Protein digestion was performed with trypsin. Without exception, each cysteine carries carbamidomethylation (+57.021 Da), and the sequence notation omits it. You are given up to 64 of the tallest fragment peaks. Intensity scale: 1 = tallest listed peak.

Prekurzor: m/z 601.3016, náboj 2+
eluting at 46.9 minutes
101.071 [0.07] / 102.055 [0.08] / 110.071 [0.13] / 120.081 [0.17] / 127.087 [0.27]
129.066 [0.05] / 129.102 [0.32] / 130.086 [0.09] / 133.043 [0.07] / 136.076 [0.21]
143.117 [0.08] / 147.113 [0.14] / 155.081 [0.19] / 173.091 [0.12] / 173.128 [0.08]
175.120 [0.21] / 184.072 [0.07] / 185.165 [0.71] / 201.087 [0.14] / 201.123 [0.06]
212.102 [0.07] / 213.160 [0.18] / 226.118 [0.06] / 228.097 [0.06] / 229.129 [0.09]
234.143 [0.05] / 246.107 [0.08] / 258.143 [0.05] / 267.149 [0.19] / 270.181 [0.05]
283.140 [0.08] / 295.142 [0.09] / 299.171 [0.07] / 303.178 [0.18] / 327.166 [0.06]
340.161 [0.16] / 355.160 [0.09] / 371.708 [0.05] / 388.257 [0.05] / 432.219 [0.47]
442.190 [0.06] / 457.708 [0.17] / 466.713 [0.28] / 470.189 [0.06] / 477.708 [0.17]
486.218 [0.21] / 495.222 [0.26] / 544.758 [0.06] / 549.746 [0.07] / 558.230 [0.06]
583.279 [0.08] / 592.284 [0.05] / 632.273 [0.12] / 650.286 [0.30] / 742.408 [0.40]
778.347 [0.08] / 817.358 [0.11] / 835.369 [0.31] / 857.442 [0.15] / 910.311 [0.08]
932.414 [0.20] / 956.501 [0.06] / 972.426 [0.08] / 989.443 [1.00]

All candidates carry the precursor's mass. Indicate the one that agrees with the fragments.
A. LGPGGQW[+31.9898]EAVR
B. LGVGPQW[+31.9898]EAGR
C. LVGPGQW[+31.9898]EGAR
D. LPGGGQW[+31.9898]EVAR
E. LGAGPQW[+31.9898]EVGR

LVGPGQW[+31.9898]EGAR, labeled C.

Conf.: strong
Annotated peaks: Imm-Q 101.07, Imm-E 102.06, internal GP-CO 127.09, internal GA 129.07, internal GP 155.08, y1 175.12, a2 185.17, internal GPG 212.10, b2 213.16, y2-NH3 229.13, b3 270.18, internal PGQ 283.14, y3 303.18, internal GPGQ 340.16, y4 432.22, y8-H2O++ 457.71, y8++ 466.71, y9-H2O++ 486.22, y9++ 495.22, y10++ 544.76, y5-H2O 632.27, y5 650.29, y6 778.35, y7-H2O 817.36, y7 835.37, y8 932.41, y9 989.44